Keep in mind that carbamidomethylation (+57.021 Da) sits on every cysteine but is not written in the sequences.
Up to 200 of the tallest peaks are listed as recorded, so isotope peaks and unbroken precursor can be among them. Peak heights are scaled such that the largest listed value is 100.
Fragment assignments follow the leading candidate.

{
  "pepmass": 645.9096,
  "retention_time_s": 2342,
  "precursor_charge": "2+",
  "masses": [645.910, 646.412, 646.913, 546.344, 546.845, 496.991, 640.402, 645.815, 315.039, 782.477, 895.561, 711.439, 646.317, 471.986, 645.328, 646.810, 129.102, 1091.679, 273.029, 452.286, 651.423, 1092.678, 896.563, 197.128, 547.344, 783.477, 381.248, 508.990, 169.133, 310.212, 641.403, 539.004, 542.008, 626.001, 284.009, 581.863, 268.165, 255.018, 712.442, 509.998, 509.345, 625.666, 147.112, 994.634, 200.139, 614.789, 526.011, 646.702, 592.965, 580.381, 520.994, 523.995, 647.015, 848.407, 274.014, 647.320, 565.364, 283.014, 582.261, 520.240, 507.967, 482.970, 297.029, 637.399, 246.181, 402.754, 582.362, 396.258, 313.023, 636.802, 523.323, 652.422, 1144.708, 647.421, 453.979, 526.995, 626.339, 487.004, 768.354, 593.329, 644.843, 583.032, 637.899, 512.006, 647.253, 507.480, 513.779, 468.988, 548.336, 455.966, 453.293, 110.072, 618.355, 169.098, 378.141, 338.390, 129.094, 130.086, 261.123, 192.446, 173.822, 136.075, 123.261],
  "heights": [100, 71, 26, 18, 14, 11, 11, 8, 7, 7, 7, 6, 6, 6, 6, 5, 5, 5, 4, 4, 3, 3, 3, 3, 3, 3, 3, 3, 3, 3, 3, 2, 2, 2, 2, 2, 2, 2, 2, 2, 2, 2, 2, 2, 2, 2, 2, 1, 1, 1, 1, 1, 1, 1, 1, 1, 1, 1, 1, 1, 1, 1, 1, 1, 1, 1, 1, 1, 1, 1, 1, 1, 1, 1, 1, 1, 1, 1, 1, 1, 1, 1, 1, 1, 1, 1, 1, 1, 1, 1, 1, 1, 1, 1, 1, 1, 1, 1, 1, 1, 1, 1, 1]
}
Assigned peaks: 147.112 (y1), 246.181 (y2), 640.402 (y6), 711.439 (y7), 782.477 (y8), 895.561 (y9), 994.634 (y10), 1091.679 (y11), 546.344 (y11²⁺), 581.863 (y12²⁺), 200.139 (b2), 396.258 (b4), 509.345 (b5), 580.381 (b6), 651.423 (b7), 523.323 (b11²⁺), 1144.708 (b12), 129.102 (y1-H2O), 130.086 (y1-NH3), 637.399 (precursor-NH3²⁺), 645.910 (precursor²⁺), 169.098 (int. AP), 169.133 (int. PV-CO), 197.128 (int. PV), 268.165 (int. APV), 310.212 (int. PVL), 381.248 (int. APVL), 452.286 (int. PVLAA), 453.293 (int. PVLAA+i), 546.845 (y11²⁺+i), 547.344 (y11²⁺+2i), 582.362 (y12²⁺+i), 637.899 (precursor-NH3²⁺+i), 641.403 (y6+i), 646.412 (precursor²⁺+i), 646.913 (precursor²⁺+2i), 652.422 (b7+i), 712.442 (y7+i), 783.477 (y8+i), 896.563 (y9+i), 1092.678 (y11+i)
Suggested sequence: KAPVLAAPPVTVK [secure]
Modified residues: none; Formula: C61H107N15O15; Calculated mass: 1289.8071 Da; Mass error: -1.9 ppm; Backbone bonds with an ion: 9 of 12; From protein: Protein cordon-bleu (COBL, O75128); Residues: 899-911; Measured neutral mass: 1289.805 Da; Order not fixed by the main ion series: P8-T11

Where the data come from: The sample was obtained from Homo sapiens. Fragmentation was done with HCD.